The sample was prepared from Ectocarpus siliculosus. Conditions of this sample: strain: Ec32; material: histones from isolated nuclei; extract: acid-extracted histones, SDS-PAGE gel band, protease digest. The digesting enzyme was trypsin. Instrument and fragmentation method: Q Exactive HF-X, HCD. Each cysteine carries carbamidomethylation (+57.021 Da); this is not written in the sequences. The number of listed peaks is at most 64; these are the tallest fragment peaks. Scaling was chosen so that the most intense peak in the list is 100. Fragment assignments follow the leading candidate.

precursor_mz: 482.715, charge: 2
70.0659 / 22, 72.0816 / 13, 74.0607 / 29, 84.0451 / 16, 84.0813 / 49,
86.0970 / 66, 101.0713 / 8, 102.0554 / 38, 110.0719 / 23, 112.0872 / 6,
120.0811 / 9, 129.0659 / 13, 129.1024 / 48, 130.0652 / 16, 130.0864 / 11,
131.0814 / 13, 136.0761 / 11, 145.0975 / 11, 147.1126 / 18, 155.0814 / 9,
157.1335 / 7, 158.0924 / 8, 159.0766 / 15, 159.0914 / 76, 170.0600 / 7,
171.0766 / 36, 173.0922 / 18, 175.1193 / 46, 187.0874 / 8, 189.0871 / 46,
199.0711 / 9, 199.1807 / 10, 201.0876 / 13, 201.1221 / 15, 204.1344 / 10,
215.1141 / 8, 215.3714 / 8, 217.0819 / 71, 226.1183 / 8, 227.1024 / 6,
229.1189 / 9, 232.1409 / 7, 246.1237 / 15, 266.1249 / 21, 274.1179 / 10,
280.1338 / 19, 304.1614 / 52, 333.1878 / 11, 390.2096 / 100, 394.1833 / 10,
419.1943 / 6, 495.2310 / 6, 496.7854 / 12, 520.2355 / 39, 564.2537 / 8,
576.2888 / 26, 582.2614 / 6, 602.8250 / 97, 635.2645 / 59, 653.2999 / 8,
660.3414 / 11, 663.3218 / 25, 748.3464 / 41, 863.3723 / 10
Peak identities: 74.06 -> a1, 84.05 -> E-H2O immonium, 86.10 -> L/I immonium, 102.06 -> E immonium, 112.09 -> R-NH3 immonium, 158.09 -> y1-NH3, 175.12 -> y1, 189.09 -> a2, 199.07 -> b2-H2O, 217.08 -> b2, 304.16 -> y2, 520.24 -> y4, 635.26 -> y5, 748.35 -> y6, 863.37 -> y7
Likeliest peptide: TDLDTDER (99%)
Modified residues: none
Theoretical neutral mass: 963.4145 Da
Matched intensity: 37%
Bonds covered: 6 of 7
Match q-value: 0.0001
Protein match: Dehydroascorbate reductase (DHAR, D7FWB3)
Protein positions: 140-147
Species: Ectocarpus siliculosus
Observed mass: 963.415 Da
Residues whose order the peaks leave open: T5-D6